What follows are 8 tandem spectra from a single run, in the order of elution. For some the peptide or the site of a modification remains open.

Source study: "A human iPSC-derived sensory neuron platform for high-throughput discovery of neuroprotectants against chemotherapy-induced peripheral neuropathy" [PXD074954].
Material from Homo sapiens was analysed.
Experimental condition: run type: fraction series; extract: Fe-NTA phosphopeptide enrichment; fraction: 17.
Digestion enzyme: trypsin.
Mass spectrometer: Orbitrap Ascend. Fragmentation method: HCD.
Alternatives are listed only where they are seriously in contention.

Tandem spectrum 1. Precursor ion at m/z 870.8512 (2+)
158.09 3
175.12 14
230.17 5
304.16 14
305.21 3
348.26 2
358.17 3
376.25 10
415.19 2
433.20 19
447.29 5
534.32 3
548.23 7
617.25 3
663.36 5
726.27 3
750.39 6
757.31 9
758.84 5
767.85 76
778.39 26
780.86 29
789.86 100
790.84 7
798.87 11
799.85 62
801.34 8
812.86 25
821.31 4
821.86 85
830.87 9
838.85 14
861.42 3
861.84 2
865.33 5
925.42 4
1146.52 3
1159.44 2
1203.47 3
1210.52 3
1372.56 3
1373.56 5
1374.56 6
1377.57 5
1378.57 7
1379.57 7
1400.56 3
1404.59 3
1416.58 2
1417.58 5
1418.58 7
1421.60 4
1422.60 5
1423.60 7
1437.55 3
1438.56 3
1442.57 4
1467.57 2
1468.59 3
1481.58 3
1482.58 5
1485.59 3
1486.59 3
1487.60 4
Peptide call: [TMTpro]-AASEDM[Oxidation]TS[Phospho]DEER, probability 0.90 / [TMTpro]-AASEDM[Oxidation]T[Phospho]SDEER, probability 0.10
Modified residues: a TMTpro tag on the N-terminus, oxidation on M6 and phosphorylation on S8
Elemental formula: C58[13C]7H107N16[15N]2O33PS
Backbone bonds with an ion: 10 of 11
Organism: Homo sapiens
Explained peaks (best match):
m/z 158.09: y1-NH3
m/z 175.12: y1
m/z 304.16: y2
m/z 305.21: cleaved tag
m/z 348.26: a1
m/z 376.25: b1
m/z 415.19: y3-H2O
m/z 433.20: y3
m/z 447.29: b2
m/z 534.32: b3
m/z 548.23: y4
m/z 617.25: y5-H3PO4
m/z 663.36: b4
m/z 750.39: a5
m/z 778.39: b5
m/z 821.86: p-H3PO4++
m/z 838.85: p-CH4SO++
m/z 861.42: b6-CH4SO
m/z 861.84: p-H2O++
m/z 865.33: y7-H3PO4
m/z 925.42: b6
m/z 1210.52: b9-H3PO4

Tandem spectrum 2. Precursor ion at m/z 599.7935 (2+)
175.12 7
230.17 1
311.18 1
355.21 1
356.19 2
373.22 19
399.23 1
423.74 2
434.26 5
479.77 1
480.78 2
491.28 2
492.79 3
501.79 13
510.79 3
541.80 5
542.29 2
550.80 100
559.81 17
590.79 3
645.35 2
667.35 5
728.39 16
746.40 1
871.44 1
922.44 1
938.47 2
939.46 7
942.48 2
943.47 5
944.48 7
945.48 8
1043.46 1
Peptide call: [TMTpro]-EGPGT[Phospho]PTR, probability 0.98
Modified residues: a TMTpro tag on the N-terminus and phosphorylation on T5
Elemental formula: C41[13C]7H81N12[15N]2O19P
Backbone bonds with an ion: 5 of 7
Organism: Homo sapiens
Explained peaks:
m/z 175.12: y1
m/z 355.21: y3-H2O
m/z 356.19: y3-NH3
m/z 373.22: y3
m/z 434.26: b1
m/z 491.28: b2
m/z 550.80: p-H3PO4++
m/z 590.79: p-H2O++
m/z 645.35: b4
m/z 667.35: y7-H3PO4
m/z 728.39: b5-H3PO4

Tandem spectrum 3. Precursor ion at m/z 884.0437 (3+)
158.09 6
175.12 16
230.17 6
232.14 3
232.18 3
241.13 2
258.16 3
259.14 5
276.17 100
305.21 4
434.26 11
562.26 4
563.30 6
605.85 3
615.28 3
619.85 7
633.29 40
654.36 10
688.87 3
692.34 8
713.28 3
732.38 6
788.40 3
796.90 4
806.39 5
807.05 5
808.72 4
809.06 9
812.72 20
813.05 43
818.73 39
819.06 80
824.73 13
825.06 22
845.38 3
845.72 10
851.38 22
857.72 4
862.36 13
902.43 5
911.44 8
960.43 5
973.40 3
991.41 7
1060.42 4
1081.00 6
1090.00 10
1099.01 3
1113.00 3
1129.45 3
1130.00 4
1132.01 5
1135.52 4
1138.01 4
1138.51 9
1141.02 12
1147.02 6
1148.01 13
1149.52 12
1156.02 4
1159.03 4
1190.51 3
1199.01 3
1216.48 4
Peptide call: [TMTpro]-EEENK[TMTpro]S[Phospho]SS[Phospho]EGGDAGNDTR, probability 0.70 / [TMTpro]-EEENK[TMTpro]S[Phospho]S[Phospho]SEGGDAGNDTR, probability 0.15 / [TMTpro]-EEENK[TMTpro]SS[Phospho]S[Phospho]EGGDAGNDTR, probability 0.10
Organism: Homo sapiens
Explained peaks (best match):
m/z 158.09: y1-NH3
m/z 175.12: y1
m/z 258.16: y2-H2O
m/z 259.14: y2-NH3
m/z 276.17: y2
m/z 305.21: cleaved tag
m/z 434.26: b1
m/z 562.26: y5
m/z 563.30: b2
m/z 615.28: y6-H2O
m/z 619.85: b5++
m/z 633.29: y6
m/z 654.36: b6-H3PO4++
m/z 692.34: b3
m/z 806.39: b4
m/z 851.38: p-H3PO4+++
m/z 862.36: y9
m/z 960.43: b12-H3PO4++
m/z 973.40: y10-H2O
m/z 991.41: y10
m/z 1060.42: y11-H3PO4

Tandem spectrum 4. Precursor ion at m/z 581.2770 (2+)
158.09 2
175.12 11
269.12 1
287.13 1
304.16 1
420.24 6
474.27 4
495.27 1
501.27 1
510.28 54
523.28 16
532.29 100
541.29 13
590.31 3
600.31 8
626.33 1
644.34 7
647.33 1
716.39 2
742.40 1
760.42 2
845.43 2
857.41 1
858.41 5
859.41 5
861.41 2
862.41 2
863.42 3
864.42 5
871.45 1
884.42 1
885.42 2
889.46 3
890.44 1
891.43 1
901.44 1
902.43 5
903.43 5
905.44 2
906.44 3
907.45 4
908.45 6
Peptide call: [TMTpro]-DTS[Phospho]GLER, probability 0.75 / [TMTpro]-DT[Phospho]SGLER, probability 0.25
Organism: Homo sapiens
Explained peaks (best match):
m/z 158.09: y1-NH3
m/z 175.12: y1
m/z 287.13: y2-NH3
m/z 304.16: y2
m/z 420.24: b1
m/z 474.27: y4
m/z 532.29: p-H3PO4++
m/z 590.31: b3-H3PO4
m/z 644.34: y6-H3PO4
m/z 647.33: b4-H3PO4
m/z 760.42: b5-H3PO4
m/z 889.46: b6-H3PO4

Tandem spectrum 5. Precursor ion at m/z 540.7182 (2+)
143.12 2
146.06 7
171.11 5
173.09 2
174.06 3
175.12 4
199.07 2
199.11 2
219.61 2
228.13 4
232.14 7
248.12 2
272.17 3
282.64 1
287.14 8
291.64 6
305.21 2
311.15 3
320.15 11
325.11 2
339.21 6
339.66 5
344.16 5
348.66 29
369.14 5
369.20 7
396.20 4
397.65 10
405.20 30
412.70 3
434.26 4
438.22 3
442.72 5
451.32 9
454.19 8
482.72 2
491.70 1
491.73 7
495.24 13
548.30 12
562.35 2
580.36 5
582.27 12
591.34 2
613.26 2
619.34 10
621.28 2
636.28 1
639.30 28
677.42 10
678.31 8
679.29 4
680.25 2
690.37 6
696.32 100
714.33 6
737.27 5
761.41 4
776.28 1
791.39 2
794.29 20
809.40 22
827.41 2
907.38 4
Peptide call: [Acetyl]-MLGGSGS[Phospho]HGR, probability 0.98
Modified residues: acetylation on the N-terminus and phosphorylation on S7
Elemental formula: C39H66N15O17PS
Backbone bonds with an ion: 7 of 9
Organism: Homo sapiens
Explained peaks:
m/z 143.12: LG-CO internal
m/z 146.06: a1
m/z 171.11: LG internal
m/z 174.06: b1
m/z 175.12: y1
m/z 228.13: LGG internal
m/z 232.14: y2
m/z 248.12: y5-H3PO4++
m/z 287.14: b2
m/z 291.64: y6-H3PO4++
m/z 320.15: y7-H3PO4++
m/z 344.16: b3
m/z 348.66: y8-H3PO4++
m/z 369.14: y7++
m/z 369.20: y3
m/z 397.65: y8++
m/z 405.20: y9-H3PO4++
m/z 438.22: y4-H3PO4
m/z 454.19: y9++
m/z 491.73: p-H3PO4++
m/z 495.24: y5-H3PO4
m/z 582.27: y6-H3PO4
m/z 639.30: y7-H3PO4
m/z 680.25: y6
m/z 696.32: y8-H3PO4
m/z 737.27: y7
m/z 776.28: y8-H2O
m/z 794.29: y8
m/z 809.40: y9-H3PO4
m/z 907.38: y9

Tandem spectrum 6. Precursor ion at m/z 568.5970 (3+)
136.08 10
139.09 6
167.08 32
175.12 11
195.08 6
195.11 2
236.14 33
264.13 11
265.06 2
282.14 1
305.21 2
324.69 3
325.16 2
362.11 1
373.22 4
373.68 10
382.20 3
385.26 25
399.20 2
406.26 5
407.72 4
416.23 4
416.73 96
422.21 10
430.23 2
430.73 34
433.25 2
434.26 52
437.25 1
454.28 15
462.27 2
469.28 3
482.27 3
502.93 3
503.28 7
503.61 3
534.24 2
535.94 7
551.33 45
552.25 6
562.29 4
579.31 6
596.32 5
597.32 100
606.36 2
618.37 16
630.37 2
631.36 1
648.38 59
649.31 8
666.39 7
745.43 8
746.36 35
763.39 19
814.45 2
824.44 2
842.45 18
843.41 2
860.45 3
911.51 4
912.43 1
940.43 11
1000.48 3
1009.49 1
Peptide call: [TMTpro]-EYPS[Phospho]PPPS[Phospho]PLR, probability 0.99
Modified residues: a TMTpro tag on the N-terminus, phosphorylation on S4 and phosphorylation on S8
Elemental formula: C65[13C]7H113N15[15N]2O26P2
Backbone bonds with an ion: 8 of 10
Organism: Homo sapiens
Explained peaks:
m/z 136.08: imm. Y
m/z 175.12: y1
m/z 195.11: PP internal
m/z 265.06: PS[Phospho] internal
m/z 305.21: cleaved tag
m/z 324.69: y6-H3PO4++
m/z 325.16: y5++
m/z 362.11: PS[Phospho]P internal
m/z 373.22: y7-H3PO4++
m/z 373.68: y6++
m/z 385.26: y3
m/z 406.26: a1
m/z 422.21: y7++
m/z 434.26: b1
m/z 454.28: y4-H3PO4
m/z 534.24: y4-H2O
m/z 535.94: p-H3PO4+++
m/z 551.33: y5-H3PO4
m/z 552.25: y4
m/z 579.31: b2-H2O
m/z 597.32: b2
m/z 648.38: y6-H3PO4
m/z 649.31: y5
m/z 745.43: y7-H3PO4
m/z 746.36: y6
m/z 763.39: b4-H3PO4
m/z 843.41: y7
m/z 912.43: y8-H3PO4
m/z 1009.49: y9-H3PO4

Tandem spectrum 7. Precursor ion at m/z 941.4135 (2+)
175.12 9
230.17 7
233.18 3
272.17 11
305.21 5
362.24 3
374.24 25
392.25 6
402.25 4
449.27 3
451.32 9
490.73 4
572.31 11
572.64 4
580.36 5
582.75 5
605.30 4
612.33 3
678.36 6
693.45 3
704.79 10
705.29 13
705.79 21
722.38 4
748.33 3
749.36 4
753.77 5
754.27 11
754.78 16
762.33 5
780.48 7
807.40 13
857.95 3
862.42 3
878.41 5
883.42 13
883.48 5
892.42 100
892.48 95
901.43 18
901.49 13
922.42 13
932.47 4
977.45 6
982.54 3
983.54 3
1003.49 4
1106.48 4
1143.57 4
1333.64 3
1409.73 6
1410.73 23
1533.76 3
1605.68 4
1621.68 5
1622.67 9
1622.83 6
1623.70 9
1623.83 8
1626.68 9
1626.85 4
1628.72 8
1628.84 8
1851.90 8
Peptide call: [TMTpro]-GSGTAS[Phospho]DDEFENLR, probability 0.70 / [TMTpro]-GSGT[Phospho]ASDDEFENLR, probability 0.30
Organism: Homo sapiens
Explained peaks (best match):
m/z 175.12: y1
m/z 305.21: cleaved tag
m/z 362.24: b1
m/z 402.25: y3
m/z 449.27: b2
m/z 678.36: y5
m/z 807.40: y6
m/z 862.42: b7-H3PO4
m/z 892.42: p-H3PO4++
m/z 922.42: y7
m/z 977.45: b8-H3PO4
m/z 1106.48: b9-H3PO4

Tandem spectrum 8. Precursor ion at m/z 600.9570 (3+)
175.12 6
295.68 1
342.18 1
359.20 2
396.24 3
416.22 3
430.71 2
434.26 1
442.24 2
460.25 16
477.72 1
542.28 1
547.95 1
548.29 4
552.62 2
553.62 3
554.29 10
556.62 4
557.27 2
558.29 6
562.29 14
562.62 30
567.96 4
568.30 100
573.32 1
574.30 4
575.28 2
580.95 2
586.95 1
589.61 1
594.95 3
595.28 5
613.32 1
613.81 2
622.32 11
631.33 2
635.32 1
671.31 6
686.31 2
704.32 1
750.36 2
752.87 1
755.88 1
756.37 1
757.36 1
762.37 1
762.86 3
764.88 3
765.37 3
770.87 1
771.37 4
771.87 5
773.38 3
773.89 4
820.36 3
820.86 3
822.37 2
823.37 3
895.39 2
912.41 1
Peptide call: [TMTpro]-ERPSS[Phospho]REDTPSR, probability 0.60 / [TMTpro]-ERPS[Phospho]SREDTPSR, probability 0.40
Organism: Homo sapiens
Explained peaks (best match):
m/z 175.12: y1
m/z 295.68: b2++
m/z 342.18: y3-NH3
m/z 359.20: y3
m/z 430.71: y7++
m/z 434.26: b1
m/z 442.24: y4-H2O
m/z 460.25: y4
m/z 557.27: y5-H2O
m/z 568.30: p-H3PO4+++
m/z 575.28: y5
m/z 594.95: p-H2O+++
m/z 595.28: p-NH3+++
m/z 622.32: b8-H3PO4++
m/z 635.32: y11-H3PO4++
m/z 671.31: b8++
m/z 686.31: y6-H2O
m/z 704.32: y6
m/z 764.88: b11-H3PO4++